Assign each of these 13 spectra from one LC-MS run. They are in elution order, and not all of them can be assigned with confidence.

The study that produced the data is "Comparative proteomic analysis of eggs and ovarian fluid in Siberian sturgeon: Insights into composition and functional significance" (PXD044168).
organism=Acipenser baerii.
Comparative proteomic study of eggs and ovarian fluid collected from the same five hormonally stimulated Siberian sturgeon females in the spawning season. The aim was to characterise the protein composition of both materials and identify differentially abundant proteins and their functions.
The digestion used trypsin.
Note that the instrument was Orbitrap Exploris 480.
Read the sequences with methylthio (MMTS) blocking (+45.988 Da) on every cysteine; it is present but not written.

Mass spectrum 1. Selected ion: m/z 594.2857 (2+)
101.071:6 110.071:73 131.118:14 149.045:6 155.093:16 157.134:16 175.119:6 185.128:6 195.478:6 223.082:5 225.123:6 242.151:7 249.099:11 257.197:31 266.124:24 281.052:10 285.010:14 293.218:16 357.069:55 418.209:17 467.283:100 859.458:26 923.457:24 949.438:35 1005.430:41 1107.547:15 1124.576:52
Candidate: unassigned

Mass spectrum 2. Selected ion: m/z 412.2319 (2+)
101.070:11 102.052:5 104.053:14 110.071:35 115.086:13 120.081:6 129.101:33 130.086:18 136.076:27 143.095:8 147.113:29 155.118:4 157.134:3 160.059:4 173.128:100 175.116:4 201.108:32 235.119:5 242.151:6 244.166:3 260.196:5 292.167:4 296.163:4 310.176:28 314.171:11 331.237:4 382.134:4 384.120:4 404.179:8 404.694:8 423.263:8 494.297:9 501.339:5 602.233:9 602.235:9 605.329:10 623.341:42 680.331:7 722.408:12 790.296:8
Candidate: TVEALYK
Probability: 98%
Assignments: y1 147.113, y2 310.176, y3 423.263, y4 494.297, y5 623.341, y6 722.408, y1-H2O 129.101, y1-NH3 130.086, y2-H2O 292.167, y5-H2O 605.329, a2 173.128, EAL-H2O internal 296.163, EAL internal 314.171, Y immonium 136.076

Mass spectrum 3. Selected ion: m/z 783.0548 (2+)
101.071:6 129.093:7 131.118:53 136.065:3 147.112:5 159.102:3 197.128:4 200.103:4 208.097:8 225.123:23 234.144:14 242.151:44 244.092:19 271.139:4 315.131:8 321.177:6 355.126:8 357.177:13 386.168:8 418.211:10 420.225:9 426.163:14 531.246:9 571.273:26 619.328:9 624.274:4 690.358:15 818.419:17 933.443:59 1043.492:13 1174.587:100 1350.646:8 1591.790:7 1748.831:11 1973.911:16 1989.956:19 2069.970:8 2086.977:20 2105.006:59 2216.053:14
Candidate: not identified

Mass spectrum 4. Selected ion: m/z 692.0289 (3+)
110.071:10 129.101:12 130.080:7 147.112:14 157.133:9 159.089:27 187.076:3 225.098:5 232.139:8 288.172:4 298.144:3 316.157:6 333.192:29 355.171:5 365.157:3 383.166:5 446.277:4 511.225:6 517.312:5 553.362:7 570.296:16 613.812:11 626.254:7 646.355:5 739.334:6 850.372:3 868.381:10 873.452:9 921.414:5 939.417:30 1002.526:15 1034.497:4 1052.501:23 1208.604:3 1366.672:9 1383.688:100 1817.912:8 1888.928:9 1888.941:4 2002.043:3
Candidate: unknown
Seems to contain ions of: SASHQNIEAIWK (2+, m/z 692.36): y1 147.112, y2 333.192, b4 383.166, y3 446.277, b5 511.225, y4 517.312, y5 646.355

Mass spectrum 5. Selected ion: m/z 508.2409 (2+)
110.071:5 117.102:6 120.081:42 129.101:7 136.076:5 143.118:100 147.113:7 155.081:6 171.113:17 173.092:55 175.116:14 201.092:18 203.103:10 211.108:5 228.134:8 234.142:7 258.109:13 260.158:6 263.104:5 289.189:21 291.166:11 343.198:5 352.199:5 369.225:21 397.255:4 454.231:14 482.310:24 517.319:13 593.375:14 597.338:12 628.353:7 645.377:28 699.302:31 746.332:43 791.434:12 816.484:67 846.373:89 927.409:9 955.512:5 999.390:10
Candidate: GIFDEYGSK
Probability: 80%
Assignments: y1 147.113, y2 234.142, y3 291.166, y4 454.231, b2 171.113, y1-H2O 129.101, a2 143.118, F immonium 120.081, Y immonium 136.076

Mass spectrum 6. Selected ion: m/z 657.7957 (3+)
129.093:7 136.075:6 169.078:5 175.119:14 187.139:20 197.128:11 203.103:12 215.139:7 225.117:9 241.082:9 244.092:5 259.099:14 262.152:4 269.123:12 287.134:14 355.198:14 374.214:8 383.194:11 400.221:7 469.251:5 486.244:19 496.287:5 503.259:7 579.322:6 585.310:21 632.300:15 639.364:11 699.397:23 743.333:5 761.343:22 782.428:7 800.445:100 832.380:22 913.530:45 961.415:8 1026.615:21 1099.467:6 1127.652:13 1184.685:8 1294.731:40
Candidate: no confident match

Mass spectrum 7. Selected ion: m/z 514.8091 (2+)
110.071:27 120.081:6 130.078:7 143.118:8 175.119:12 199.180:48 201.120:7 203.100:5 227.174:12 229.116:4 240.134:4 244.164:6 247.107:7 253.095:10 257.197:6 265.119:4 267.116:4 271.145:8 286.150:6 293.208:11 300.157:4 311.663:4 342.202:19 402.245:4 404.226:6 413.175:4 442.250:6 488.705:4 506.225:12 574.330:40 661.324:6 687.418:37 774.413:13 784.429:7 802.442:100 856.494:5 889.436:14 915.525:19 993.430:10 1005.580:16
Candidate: LLDLQALSR
Probability: 90%
Assignments: y1 175.119, y5 574.330, y6 687.418, y7 802.442, y8 915.525, b2 227.174, b3 342.202, y7-H2O 784.429, a2 199.180, LD internal 229.116

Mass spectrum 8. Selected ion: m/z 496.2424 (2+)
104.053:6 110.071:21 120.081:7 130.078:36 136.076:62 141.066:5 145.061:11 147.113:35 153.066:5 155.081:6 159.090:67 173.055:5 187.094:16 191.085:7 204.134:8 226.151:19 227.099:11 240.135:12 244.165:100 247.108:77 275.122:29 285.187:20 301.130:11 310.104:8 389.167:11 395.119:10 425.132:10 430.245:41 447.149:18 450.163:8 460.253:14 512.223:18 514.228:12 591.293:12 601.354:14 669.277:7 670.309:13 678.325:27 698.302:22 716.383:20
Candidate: not identified
Seems to contain ions of: HYGPGWLSMANAGK (3+, m/z 496.91): y1 147.113, y2 204.134, b2 301.130, y5 460.253, b5 512.223, y6 591.293, y7 678.325, b6 698.302

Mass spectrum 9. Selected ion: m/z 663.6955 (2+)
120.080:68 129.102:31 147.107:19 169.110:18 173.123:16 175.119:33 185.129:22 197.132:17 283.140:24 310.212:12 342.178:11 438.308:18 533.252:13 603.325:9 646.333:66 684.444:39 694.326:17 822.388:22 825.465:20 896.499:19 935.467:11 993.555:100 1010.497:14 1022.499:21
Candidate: no reliable match

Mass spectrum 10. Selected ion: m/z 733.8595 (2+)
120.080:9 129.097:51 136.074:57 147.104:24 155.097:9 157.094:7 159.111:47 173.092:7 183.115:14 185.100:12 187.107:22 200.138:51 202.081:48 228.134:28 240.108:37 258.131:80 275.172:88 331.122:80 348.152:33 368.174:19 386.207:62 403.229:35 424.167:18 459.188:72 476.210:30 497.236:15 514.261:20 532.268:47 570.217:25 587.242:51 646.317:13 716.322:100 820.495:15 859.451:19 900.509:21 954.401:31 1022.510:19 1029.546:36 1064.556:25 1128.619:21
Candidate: no peptide assigned

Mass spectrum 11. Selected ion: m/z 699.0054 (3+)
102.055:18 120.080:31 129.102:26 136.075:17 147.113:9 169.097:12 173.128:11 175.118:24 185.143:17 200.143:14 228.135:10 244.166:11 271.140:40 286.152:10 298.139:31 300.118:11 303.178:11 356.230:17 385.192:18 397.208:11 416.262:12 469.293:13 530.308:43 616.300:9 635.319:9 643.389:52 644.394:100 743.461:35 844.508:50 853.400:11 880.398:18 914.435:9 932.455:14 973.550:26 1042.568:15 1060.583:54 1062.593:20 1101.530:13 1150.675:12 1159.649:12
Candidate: unidentified

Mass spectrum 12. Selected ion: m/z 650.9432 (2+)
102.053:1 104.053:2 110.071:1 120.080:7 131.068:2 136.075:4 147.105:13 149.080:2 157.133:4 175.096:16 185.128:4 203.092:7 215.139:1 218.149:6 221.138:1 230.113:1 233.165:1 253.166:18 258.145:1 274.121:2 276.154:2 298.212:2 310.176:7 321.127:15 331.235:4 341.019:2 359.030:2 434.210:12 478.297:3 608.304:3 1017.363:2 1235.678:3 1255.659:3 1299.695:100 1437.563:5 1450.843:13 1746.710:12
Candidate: no reliable match

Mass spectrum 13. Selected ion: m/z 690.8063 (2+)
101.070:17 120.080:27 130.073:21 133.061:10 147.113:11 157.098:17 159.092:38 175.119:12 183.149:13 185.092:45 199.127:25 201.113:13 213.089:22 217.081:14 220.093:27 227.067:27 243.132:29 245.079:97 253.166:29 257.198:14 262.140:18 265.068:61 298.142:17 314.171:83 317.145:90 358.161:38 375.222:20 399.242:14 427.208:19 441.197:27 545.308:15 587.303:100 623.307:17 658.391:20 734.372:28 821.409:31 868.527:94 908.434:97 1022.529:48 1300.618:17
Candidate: unidentified